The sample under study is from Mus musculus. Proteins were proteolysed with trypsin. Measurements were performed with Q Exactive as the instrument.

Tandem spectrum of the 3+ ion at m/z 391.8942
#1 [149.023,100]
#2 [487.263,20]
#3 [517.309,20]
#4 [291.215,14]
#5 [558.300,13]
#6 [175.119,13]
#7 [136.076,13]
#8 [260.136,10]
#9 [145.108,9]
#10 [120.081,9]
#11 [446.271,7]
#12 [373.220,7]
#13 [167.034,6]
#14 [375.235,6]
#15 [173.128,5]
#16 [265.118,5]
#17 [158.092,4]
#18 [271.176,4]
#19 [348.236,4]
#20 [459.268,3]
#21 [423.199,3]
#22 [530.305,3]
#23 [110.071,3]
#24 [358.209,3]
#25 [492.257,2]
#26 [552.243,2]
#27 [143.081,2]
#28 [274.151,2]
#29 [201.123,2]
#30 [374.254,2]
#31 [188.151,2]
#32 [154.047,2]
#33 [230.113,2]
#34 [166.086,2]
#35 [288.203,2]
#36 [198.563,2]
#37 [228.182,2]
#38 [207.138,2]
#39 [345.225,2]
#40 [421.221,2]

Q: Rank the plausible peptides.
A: (itraq4)-DINAVAASLR
Match confidence: 0.99
Next best: nothing close

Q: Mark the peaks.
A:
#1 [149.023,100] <unknown>
#2 [487.263,20] <b3>
#3 [517.309,20] <y5>
#4 [291.215,14] <unknown>
#5 [558.300,13] <b4>
#6 [175.119,13] <y1>
#7 [136.076,13] <unknown>
#8 [260.136,10] <b1>
#9 [145.108,9] <intact tag>
#10 [120.081,9] <unknown>
#11 [446.271,7] <y4>
#12 [373.220,7] <b2>
#13 [167.034,6] <unknown>
#14 [375.235,6] <y3>
#15 [173.128,5] <unknown>
#16 [265.118,5] <unknown>
#17 [158.092,4] <y1-17>
#18 [271.176,4] <y2-17>
#19 [348.236,4] <unknown>
#20 [459.268,3] <a3>
#21 [423.199,3] <unknown>
#22 [530.305,3] <a4>
#23 [110.071,3] <unknown>
#24 [358.209,3] <y3-17>
#25 [492.257,2] <unknown>
#26 [552.243,2] <unknown>
#27 [143.081,2] <unknown>
#28 [274.151,2] <unknown>
#29 [201.123,2] <unknown>
#30 [374.254,2] <unknown>
#31 [188.151,2] <unknown>
#32 [154.047,2] <unknown>
#33 [230.113,2] <int(AAS)>
#34 [166.086,2] <unknown>
#35 [288.203,2] <y2>
#36 [198.563,2] <unknown>
#37 [228.182,2] <unknown>
#38 [207.138,2] <unknown>
#39 [345.225,2] <a2>
#40 [421.221,2] <unknown>